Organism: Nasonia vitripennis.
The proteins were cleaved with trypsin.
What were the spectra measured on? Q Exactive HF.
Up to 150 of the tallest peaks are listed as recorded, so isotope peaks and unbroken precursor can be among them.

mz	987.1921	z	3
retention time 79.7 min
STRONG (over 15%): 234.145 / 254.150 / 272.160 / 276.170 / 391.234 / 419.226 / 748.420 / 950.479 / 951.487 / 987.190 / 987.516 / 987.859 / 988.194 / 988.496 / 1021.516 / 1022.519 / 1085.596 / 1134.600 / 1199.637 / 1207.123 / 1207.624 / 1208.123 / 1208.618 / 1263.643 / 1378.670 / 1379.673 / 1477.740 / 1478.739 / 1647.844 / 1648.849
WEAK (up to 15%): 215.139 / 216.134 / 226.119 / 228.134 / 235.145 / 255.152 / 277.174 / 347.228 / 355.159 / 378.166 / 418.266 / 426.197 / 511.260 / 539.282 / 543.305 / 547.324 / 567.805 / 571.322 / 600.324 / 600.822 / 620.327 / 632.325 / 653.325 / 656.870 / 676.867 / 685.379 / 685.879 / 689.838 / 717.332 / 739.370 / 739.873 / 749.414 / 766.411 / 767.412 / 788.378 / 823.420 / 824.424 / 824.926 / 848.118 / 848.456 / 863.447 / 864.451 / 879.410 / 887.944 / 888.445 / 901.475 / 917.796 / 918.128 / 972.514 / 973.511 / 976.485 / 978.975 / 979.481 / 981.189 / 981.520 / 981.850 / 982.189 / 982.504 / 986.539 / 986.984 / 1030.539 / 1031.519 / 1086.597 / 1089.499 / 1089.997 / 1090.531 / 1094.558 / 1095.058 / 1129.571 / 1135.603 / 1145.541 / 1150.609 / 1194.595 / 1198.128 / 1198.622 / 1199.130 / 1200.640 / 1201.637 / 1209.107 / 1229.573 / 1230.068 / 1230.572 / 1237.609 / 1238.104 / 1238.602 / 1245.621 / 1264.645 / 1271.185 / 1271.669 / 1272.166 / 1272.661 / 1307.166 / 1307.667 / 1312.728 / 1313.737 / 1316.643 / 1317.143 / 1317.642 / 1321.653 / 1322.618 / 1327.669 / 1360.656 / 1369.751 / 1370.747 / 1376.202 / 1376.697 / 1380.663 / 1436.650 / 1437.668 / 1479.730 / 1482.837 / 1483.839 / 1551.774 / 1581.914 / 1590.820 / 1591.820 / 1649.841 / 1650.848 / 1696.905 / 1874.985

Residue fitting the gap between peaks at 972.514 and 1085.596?
The gap comes to 113.082. The residue that fits is leucine or isoleucine (L/I), residue mass 113.084.

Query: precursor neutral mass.
Multiplying (m/z − 1.00728) by 3 gives a neutral mass of 2958.554 Da.

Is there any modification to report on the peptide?
None.

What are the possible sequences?
GTLFKPQEALNIGLVDELASDKSDAISK
Reliability: 99%

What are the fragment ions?
  215.139 int. TL
  216.134 y2-H2O
  226.119 int. PQ
  228.134 int. LN
  234.145 y2
  254.150 b3-H2O
  255.152 b3-H2O isotope
  272.160 b3
  276.170 int. FK
  277.174 int. FK isotope
  347.228 y3
  355.159 int. PQE
  391.234 a4
  418.266 y4
  419.226 b4
  426.197 int. PQEA
  511.260 y10^2+
  539.282 int. PQEAL
  543.305 b10^2+
  547.324 b5
  567.805 y11^2+
  600.324 b11^2+
  600.822 b11^2+ isotope
  620.327 y6
  632.325 y12^2+
  653.325 int. PQEALN
  656.870 b12^2+
  676.867 b13-NH3^2+
  685.379 b13^2+
  685.879 b13^2+ isotope
  689.838 y13^2+
  739.370 y14^2+
  739.873 y14^2+ isotope
  748.420 y7
  824.424 y16^2+
  824.926 y16^2+ isotope
  863.447 y8
  864.451 y8 isotope
  901.475 b8
  950.479 y9
  951.487 y9 isotope
  972.514 b9
  973.511 b9 isotope
  981.189 precursor-H2O^3+
  981.520 precursor-NH3^3+
  981.850 precursor-NH3^3+ isotope
  982.189 precursor-NH3^3+ 2nd isotope
  987.190 precursor^3+
  987.516 precursor^3+ isotope
  1021.516 y10
  1022.519 y10 isotope
  1085.596 b10
  1086.597 b10 isotope
  1094.558 y21^2+
  1095.058 y21^2+ isotope
  1134.600 y11
  1135.603 y11 isotope
  1198.128 y23-H2O^2+
  1198.622 y23-NH3^2+
  1199.130 y23-NH3^2+ isotope
  1199.637 b11
  1200.640 b11 isotope
  1201.637 b11 2nd isotope
  1207.123 y23^2+
  1207.624 y23^2+ isotope
  1208.123 y23^2+ 2nd isotope
  1208.618 y23^2+ 3rd isotope
  1245.621 y12-H2O
  1263.643 y12
  1264.645 y12 isotope
  1271.185 y24^2+
  1271.669 b24^2+
  1272.166 b24^2+ isotope
  1272.661 b24^2+ 2nd isotope
  1307.166 b25^2+
  1307.667 b25^2+ isotope
  1312.728 b12
  1313.737 b12 isotope
  1360.656 y13-H2O
  1369.751 b13
  1370.747 b13 isotope
  1378.670 y13
  1379.673 y13 isotope
  1477.740 y14
  1478.739 y14 isotope
  1479.730 y14 2nd isotope
  1482.837 b14
  1483.839 b14 isotope
  1581.914 b15
  1590.820 y15
  1591.820 y15 isotope
  1647.844 y16
  1648.849 y16 isotope
  1649.841 y16 2nd isotope
  1650.848 y16 3rd isotope
  1874.985 y18

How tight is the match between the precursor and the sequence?
Theoretical m/z = 987.1923, thus error = -0.2 ppm.